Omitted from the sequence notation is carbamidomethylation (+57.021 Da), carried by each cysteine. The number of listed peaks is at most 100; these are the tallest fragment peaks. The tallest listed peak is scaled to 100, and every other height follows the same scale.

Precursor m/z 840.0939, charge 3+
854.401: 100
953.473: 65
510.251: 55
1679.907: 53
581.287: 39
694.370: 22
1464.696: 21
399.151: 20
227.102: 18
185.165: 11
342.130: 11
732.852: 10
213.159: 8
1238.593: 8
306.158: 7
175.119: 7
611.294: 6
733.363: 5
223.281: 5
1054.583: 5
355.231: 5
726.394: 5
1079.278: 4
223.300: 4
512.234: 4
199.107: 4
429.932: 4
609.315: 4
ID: LVAALEEAGVTPEDGLVCLAGFMR
Reliability: confident
Not ruled out: none in contention
Mods: only the fixed ones | Formula: C110H180N28O35S2 | Mass error: -0.3 ppm | Intensity explained: 84% | Bond coverage: 12 of 23 | Protein match: phosphoribosylglycinamide formyltransferase 1 (purN, A0A060HRC6) | Position in protein: 73-96 | Taxon: Nitrososphaera viennensis | Observed mass: 2517.260 Da | Order taken from the database: L1-V2, L5-E7, A8-T11, P12-E13, D14-L16, G21-F22
Fragment matches:
854.401 → y7
953.473 → y8
510.251 → y4
581.287 → y5
694.370 → y6
1464.696 → y13
399.151 → int. PEDG
227.102 → int. PE
185.165 → a2
342.130 → int. PED
732.852 → y13++
213.159 → b2
1238.593 → y11
306.158 → y2
175.119 → y1
611.294 → y11-NH3++
1054.583 → b11
355.231 → b4
726.394 → b7
512.234 → int. PEDGL
199.107 → int. TP

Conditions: The sample is from Nitrososphaera viennensis EN76. Conditions of this sample: strain: EN76; material: cells; treatment: copper limitation (TETA chelator); time: 13 days; extract: TRIzol protein extract. Proteins were digested with trypsin. Acquisition instrument: Q Exactive Plus. These are deconvoluted peaks, so an ion of higher charge, the precursor included, can appear at its 1+ m/z.